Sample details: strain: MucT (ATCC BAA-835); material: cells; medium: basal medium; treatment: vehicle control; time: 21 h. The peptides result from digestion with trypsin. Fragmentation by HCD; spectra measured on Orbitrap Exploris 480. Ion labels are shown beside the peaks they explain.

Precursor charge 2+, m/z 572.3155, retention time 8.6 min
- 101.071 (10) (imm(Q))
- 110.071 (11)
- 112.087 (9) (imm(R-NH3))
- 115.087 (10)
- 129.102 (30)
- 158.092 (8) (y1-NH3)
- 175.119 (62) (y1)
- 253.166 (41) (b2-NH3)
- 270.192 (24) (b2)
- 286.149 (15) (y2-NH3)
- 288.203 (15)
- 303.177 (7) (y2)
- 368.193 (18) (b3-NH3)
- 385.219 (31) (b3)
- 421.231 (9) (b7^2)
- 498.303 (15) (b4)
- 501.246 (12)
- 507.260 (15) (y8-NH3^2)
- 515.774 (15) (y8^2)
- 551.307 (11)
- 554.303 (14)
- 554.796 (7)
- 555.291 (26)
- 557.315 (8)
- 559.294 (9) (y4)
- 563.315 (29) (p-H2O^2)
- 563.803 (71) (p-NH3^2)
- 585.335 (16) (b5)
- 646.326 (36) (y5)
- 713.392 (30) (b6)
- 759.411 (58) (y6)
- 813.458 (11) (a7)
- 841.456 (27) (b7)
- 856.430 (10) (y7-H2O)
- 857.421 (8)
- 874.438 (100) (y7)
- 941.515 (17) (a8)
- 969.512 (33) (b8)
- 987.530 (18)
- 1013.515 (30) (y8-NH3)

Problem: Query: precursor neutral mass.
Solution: 1142.616 Da, found by subtracting 1.00728 from the m/z and multiplying the difference by 2.

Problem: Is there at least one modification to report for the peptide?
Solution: No reportable modification.

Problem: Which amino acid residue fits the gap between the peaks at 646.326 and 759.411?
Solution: The step is 113.085; leucine or isoleucine (L/I) has residue mass 113.084 and matches it.

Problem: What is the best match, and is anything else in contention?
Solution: IRDLSQQQR [0.99]

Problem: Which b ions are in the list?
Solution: b2, b3, b4, b5, b6, b7 and b8.

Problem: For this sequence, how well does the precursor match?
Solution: Calculated m/z: 572.3151; error: +0.7 ppm.